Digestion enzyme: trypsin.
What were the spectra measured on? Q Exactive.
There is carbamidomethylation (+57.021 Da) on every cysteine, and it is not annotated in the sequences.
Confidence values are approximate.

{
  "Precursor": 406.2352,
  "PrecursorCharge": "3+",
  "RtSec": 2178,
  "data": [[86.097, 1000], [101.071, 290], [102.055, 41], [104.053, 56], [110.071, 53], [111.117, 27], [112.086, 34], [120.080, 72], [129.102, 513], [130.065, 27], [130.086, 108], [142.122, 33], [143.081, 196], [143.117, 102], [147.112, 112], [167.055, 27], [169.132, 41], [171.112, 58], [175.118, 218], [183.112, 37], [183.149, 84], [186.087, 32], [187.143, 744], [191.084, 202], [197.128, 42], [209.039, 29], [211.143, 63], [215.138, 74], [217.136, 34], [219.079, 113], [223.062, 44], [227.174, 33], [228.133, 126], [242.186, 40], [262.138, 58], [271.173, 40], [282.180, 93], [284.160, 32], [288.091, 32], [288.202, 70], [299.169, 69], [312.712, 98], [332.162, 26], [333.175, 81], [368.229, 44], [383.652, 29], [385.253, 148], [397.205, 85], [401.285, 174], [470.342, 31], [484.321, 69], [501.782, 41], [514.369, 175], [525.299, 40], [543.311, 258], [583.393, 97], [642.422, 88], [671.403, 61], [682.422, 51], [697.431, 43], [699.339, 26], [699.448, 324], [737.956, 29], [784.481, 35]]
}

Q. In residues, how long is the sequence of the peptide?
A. A total of 11 residues.

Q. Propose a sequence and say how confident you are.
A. TLSMIKPIADK (firm, 99%)

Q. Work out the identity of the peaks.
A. 147.112 y1, 262.138 y2, 333.175 y3, 543.311 y5, 671.403 y6, 784.481 y7, 501.782 y9²⁺, 215.138 b2, 129.102 y1-H2O, 130.086 y1-NH3, 525.299 y5-H2O, 197.128 b2-H2O, 284.160 b3-H2O, 187.143 a2, 282.180 int. PIA, 332.162 int. LSM, 397.205 int. PIAD, 86.097 imm. L/I, 104.053 imm. M

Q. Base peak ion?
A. m/z 86.097 is assigned as imm. L/I, that is, the immonium ion of leucine or isoleucine.

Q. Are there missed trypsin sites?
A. No, none.

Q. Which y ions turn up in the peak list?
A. y1, y2, y3, y5, y6, y7 and y9.

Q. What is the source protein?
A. histidine kinase (NITMOv2_0714, A0A0K2G890), residues 455 to 465.